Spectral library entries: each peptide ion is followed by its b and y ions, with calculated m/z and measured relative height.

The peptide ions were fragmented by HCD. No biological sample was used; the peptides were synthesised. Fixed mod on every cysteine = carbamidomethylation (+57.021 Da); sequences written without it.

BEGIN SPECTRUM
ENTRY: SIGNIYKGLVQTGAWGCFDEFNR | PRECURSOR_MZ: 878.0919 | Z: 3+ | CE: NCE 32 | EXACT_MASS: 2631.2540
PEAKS
mz:175.119, rel_int:23.6, label:y1
mz:201.123, rel_int:33.8, label:b2
mz:258.145, rel_int:12.4, label:b3
mz:289.162, rel_int:10.5, label:y2
mz:436.230, rel_int:14.9, label:y3
mz:565.273, rel_int:26.2, label:y4
mz:680.300, rel_int:12.9, label:y5
mz:827.368, rel_int:28.8, label:y6
mz:946.536, rel_int:15.2, label:b9
mz:987.399, rel_int:27.3, label:y7
mz:1044.420, rel_int:100.0, label:y8
mz:1074.502, rel_int:10.0, label:y18++
mz:1230.500, rel_int:43.1, label:y9
mz:1358.558, rel_int:25.7, label:y11
mz:1402.769, rel_int:12.5, label:b14
mz:1459.606, rel_int:10.3, label:y12
END SPECTRUM

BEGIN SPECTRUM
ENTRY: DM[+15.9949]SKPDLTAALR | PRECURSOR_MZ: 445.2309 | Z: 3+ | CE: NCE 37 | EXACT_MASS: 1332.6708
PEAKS
mz:175.119, rel_int:48.2, label:y1
mz:215.642, rel_int:2.4, label:y4++
mz:263.070, rel_int:14.9, label:b2
mz:288.203, rel_int:19.1, label:y2
mz:350.102, rel_int:5.8, label:b3
mz:359.240, rel_int:57.9, label:y3
mz:428.748, rel_int:5.1, label:y8++
mz:430.277, rel_int:100.0, label:y4
mz:478.197, rel_int:1.2, label:b4
mz:531.325, rel_int:65.7, label:y5
mz:575.249, rel_int:1.2, label:b5
mz:644.409, rel_int:15.6, label:y6
mz:690.276, rel_int:9.6, label:b6
mz:759.436, rel_int:9.0, label:y7
mz:803.360, rel_int:1.2, label:b7
mz:856.489, rel_int:24.2, label:y8
END SPECTRUM

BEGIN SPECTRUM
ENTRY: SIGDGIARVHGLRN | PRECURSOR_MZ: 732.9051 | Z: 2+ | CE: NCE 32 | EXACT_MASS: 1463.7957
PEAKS
mz:133.061, rel_int:9.3, label:y1
mz:201.123, rel_int:6.1, label:b2
mz:289.162, rel_int:2.2, label:y2
mz:430.193, rel_int:3.0, label:b5
mz:459.267, rel_int:4.0, label:y4
mz:532.286, rel_int:3.3, label:b11++
mz:546.823, rel_int:100.0, label:y10++
mz:588.828, rel_int:3.0, label:b12++
mz:596.326, rel_int:5.4, label:y5
mz:632.847, rel_int:3.1, label:y12++
mz:666.878, rel_int:21.8, label:b13++
mz:695.395, rel_int:4.9, label:y6
mz:770.416, rel_int:3.3, label:b8
mz:869.484, rel_int:2.3, label:b9
mz:1006.543, rel_int:6.3, label:b10
mz:1176.648, rel_int:4.0, label:b12
END SPECTRUM

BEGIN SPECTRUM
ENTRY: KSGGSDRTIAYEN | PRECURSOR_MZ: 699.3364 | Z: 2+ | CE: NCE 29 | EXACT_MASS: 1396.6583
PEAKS
mz:133.061, rel_int:43.0, label:y1
mz:216.134, rel_int:15.8, label:b2
mz:262.103, rel_int:7.2, label:y2
mz:451.738, rel_int:13.6, label:b9++
mz:487.257, rel_int:20.5, label:b10++
mz:532.236, rel_int:9.2, label:b6
mz:568.788, rel_int:42.3, label:b11++
mz:633.310, rel_int:100.0, label:b12++
mz:866.437, rel_int:16.5, label:y7
mz:902.469, rel_int:15.8, label:b9
mz:973.506, rel_int:23.0, label:b10
mz:1136.569, rel_int:21.8, label:b11
mz:1182.539, rel_int:19.8, label:y11
mz:1265.612, rel_int:10.4, label:b12
mz:1269.571, rel_int:38.2, label:y12
END SPECTRUM

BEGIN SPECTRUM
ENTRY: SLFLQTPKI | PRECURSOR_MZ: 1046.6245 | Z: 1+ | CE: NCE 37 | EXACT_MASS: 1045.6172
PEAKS
mz:201.123, rel_int:72.8, label:b2
mz:260.197, rel_int:35.1, label:y2
mz:348.192, rel_int:100.0, label:b3
mz:357.250, rel_int:48.3, label:y3
mz:458.297, rel_int:13.5, label:y4
mz:461.276, rel_int:8.4, label:b4
END SPECTRUM

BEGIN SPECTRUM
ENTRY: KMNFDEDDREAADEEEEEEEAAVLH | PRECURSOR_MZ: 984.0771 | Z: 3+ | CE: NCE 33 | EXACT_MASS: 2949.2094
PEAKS
mz:156.077, rel_int:100.0, label:y1
mz:260.143, rel_int:4.3, label:b2
mz:269.161, rel_int:42.5, label:y2
mz:368.229, rel_int:7.7, label:y3
mz:374.186, rel_int:2.7, label:b3
mz:439.266, rel_int:4.7, label:y4
mz:510.303, rel_int:4.1, label:y5
mz:521.254, rel_int:1.3, label:b4
mz:576.243, rel_int:0.4, label:b9++
mz:636.281, rel_int:3.3, label:b5
mz:639.346, rel_int:1.8, label:y6
mz:640.764, rel_int:0.7, label:b10++
mz:676.283, rel_int:2.2, label:b11++
mz:711.801, rel_int:2.3, label:b12++
mz:765.324, rel_int:0.8, label:b6
mz:768.389, rel_int:1.6, label:y7
mz:769.315, rel_int:6.9, label:b13++
mz:833.836, rel_int:4.0, label:b14++
mz:880.351, rel_int:3.4, label:b7
mz:897.431, rel_int:1.1, label:y8
mz:898.357, rel_int:5.2, label:b15++
mz:962.879, rel_int:5.7, label:b16++
mz:978.427, rel_int:2.1, label:y17++
mz:995.378, rel_int:1.5, label:b8
mz:1026.474, rel_int:1.0, label:y9
mz:1027.400, rel_int:7.9, label:b17++
mz:1035.940, rel_int:1.2, label:y18++
mz:1091.921, rel_int:6.7, label:b18++
mz:1155.516, rel_int:1.1, label:y10
mz:1156.443, rel_int:6.0, label:b19++
mz:1220.964, rel_int:4.4, label:b20++
mz:1256.482, rel_int:3.3, label:b21++
mz:1280.521, rel_int:0.6, label:b10
mz:1292.001, rel_int:4.6, label:b22++
mz:1341.535, rel_int:0.7, label:b23++
mz:1346.044, rel_int:1.0, label:y23++
mz:1398.077, rel_int:0.5, label:b24++
mz:1411.564, rel_int:0.7, label:y24++
END SPECTRUM

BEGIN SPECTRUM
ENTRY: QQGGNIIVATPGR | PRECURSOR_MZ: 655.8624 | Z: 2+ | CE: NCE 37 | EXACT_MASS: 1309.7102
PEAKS
mz:175.119, rel_int:15.4, label:y1
mz:232.140, rel_int:1.6, label:y2
mz:257.124, rel_int:11.4, label:b2
mz:329.193, rel_int:62.1, label:y3
mz:371.167, rel_int:1.4, label:b4
mz:430.241, rel_int:26.4, label:y4
mz:485.210, rel_int:1.8, label:b5
mz:501.278, rel_int:55.4, label:y5
mz:600.346, rel_int:99.6, label:y6
mz:713.430, rel_int:100.0, label:y7
mz:826.515, rel_int:26.9, label:y8
mz:940.557, rel_int:11.8, label:y9
mz:997.579, rel_int:11.7, label:y10
mz:1054.600, rel_int:72.2, label:y11
mz:1182.659, rel_int:3.7, label:y12
END SPECTRUM